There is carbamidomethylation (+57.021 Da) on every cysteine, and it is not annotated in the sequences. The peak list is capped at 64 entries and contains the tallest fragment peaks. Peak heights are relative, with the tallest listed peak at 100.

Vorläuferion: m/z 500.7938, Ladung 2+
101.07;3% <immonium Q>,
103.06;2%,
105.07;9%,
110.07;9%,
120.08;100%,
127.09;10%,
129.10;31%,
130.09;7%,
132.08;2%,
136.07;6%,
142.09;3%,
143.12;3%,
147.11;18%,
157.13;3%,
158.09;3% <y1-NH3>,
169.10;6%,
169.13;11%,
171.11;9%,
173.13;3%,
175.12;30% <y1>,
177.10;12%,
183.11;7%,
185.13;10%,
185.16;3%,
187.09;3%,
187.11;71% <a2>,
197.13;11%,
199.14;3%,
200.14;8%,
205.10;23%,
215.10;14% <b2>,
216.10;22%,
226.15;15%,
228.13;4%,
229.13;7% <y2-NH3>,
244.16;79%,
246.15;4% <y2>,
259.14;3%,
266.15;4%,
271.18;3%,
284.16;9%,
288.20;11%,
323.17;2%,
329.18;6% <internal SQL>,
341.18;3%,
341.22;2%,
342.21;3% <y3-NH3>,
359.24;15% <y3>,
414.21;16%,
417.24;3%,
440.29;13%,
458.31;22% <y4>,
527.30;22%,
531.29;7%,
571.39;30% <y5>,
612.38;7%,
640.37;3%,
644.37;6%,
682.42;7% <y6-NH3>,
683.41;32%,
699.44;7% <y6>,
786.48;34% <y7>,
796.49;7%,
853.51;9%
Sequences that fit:
1) DVSQLVLAR: confident, 99%
Modifications: none; Molecular formula: C43H77N13O14; Calculated monoisotopic mass: 999.5713 Da; Mass error: +1.8 ppm; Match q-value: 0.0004; From protein: AP complex subunit sigma (NCU10618, A7UWQ5); Observed mass: 999.573 Da

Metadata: Species sampled: Neurospora crassa. Conditions of this sample: strain: FGSC 2489; genotype: wild type; medium: Vogel's salts, pre-grown on 2% sucrose; treatment: glucomannodextrins; dose: 2 mM; time: 2 minute. Cleavage enzyme: trypsin. The experiment used Q Exactive as its mass spectrometer.